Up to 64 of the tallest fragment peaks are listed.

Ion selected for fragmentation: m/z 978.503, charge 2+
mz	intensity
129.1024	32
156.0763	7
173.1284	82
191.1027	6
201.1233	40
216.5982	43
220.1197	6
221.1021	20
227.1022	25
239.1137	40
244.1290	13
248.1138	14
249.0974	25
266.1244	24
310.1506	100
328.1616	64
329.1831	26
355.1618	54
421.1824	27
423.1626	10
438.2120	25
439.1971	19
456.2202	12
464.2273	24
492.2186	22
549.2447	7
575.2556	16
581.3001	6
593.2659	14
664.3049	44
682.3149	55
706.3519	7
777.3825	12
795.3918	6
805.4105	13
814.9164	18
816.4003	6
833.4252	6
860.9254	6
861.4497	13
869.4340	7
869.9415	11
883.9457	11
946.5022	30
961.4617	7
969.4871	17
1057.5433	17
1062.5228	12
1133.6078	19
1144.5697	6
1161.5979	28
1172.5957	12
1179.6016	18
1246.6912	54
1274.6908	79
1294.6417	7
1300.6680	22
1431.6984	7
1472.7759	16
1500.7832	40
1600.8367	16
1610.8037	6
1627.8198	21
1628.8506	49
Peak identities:
| m/z | ion |
|---|---|
| 191.10 | y2 +TA |
| 328.16 | y3 +H |
| 456.22 | y4 +Q |
| 682.31 | y6 +PE |
| 795.39 | y7 +L |
| 1179.60 | y10 +REV |
| 1294.64 | y11 +D |
| 1431.70 | y12 +H |
| 1627.82 | y14 +PV |
| 201.12 | b2 +TV |
| 329.18 | b3 +Q |
| 777.38 | b7 |
| 1062.52 | b9 +RE |
| 1161.60 | b10 +V |
| 581.30 | b10 2+ |
| 1274.69 | b11 +L |
| 1500.78 | b13 +PE |
| 1628.85 | b14 +Q |
| 814.92 | b14 2+ |
| 310.15 | y3-H2O |
| 438.21 | y4-H2O |
| 439.20 | y4-NH3 |
| 664.30 | y6-H2O |
| 805.41 | y14-H2O 2+ |
| 869.43 | y15-H2O 2+ |
| 869.94 | y15-NH3 2+ |
| 1144.57 | b10-NH3 |
| 1610.80 | b14-H2O |
| 173.13 | a2 |
| 1133.61 | a10 |
| 1246.69 | a11 |
| 1600.84 | a14 |
| 969.49 | precursor-H2O 2+ |
| 221.10 | internal HT-H2O |
| 227.10 | internal PE |
| 239.11 | internal HT |
| 266.12 | internal QH |
| 355.16 | internal PEQ |
| 492.22 | internal PEQH |
| 593.27 | internal PEQHT |
Potential peptides:
1. TVQPVHDREVLPEQHTA (prob. 99%)
Mods: none | Formula: C84H134N26O28 | Theoretical neutral mass: 1954.9861 Da | Cleavages seen: 11 of 16 | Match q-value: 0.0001 | From protein: Allergen (AA0117_g257, A0A177DTM5) | Location: 59-75 | Residues whose order the peaks leave open: T1-V2, P4-V5, R8-E9, P12-E13, T16-A17

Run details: Sample conditions: organism: Alternaria alternata; material: resting conidia. Peptides were generated by digestion with trypsin. Mass spectrometer: Q Exactive.